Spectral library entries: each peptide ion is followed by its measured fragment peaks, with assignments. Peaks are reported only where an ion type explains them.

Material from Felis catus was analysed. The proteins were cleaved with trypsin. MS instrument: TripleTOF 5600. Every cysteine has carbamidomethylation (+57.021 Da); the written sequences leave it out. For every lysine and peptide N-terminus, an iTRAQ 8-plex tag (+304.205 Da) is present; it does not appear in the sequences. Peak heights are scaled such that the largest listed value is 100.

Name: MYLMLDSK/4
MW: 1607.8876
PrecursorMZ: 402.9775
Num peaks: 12
104.0540 12 Imm-M
136.0755 55 Imm-Y
229.1192 5 internal-LD
305.2107 35 whole tag
408.2595 12 a1
436.2537 100 b1
451.3145 20 y1
538.3433 17 y2
571.3118 16 a2
599.3160 33 b2
653.3744 18 y3
712.3868 8 b3
Probability: 99%